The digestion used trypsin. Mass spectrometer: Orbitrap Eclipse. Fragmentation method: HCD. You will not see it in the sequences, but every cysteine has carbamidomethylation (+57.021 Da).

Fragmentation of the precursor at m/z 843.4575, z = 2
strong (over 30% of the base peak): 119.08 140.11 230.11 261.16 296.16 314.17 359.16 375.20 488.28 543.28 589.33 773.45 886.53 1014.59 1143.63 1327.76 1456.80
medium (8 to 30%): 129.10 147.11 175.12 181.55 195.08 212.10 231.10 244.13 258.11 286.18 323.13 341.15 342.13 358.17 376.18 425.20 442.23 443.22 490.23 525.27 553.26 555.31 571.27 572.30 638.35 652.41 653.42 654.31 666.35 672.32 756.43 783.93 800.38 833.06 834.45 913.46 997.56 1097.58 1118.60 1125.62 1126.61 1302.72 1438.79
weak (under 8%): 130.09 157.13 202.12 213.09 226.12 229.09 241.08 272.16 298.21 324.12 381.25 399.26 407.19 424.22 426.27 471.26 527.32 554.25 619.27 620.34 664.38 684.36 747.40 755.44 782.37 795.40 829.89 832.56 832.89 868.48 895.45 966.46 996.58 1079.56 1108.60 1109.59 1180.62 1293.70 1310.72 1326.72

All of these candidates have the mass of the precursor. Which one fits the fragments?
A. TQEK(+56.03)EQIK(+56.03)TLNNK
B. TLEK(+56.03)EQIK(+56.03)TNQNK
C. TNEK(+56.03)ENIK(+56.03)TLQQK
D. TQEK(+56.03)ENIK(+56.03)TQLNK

A, which is TQEK(+56.03)EQIK(+56.03)TLNNK.

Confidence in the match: 90%
Peaks accounted for: y1-H2O (129.10) | y1-NH3 (130.09) | y1 (147.11) | a2 (202.12) | b2-H2O (212.10) | b2-NH3 (213.09) | int NN (229.09) | b2 (230.11) | y2-NH3 (244.13) | int QE (258.11) | y2 (261.16) | int K(+56.03)T (286.18) | int EK(+56.03)-H2O (296.16) | int IK(+56.03) (298.21) | int EK(+56.03) (314.17) | b3-H2O (341.15) | b3-NH3 (342.13) | y3-NH3 (358.17) | b3 (359.16) | y3 (375.20) | int IK(+56.03)T-H2O (381.25) | int IK(+56.03)T (399.26) | int QEK(+56.03)-H2O (424.22) | int EK(+56.03)E-H2O (425.20) | int QIK(+56.03) (426.27) | int QEK(+56.03) (442.23) | int EK(+56.03)E (443.22) | y4-NH3 (471.26) | y4 (488.28) | b4-H2O (525.27) | int QIK(+56.03)T (527.32) | b4 (543.28) | int K(+56.03)EQI (555.31) | int QEK(+56.03)E (571.27) | y5-NH3 (572.30) | y5 (589.33) | b5-H2O (654.31) | y10²⁺ (664.38) | b5 (672.32) | y6-H2O (755.44) | y6-NH3 (756.43) | y6 (773.45) | b6-H2O (782.37) | y12-H2O²⁺ (783.93) | b6 (800.38) | parent-H2O²⁺ (834.45) | y7 (886.53) | b7-H2O (895.45) | b7 (913.46) | y8-H2O (996.58) | y8-NH3 (997.56) | y8 (1014.59) | b8 (1097.58) | y9-H2O (1125.62) | y9-NH3 (1126.61) | y9 (1143.63) | b9-H2O (1180.62) | b10-H2O (1293.70) | y10-NH3 (1310.72) | y10 (1327.76) | y11-H2O (1438.79) | y11 (1456.80)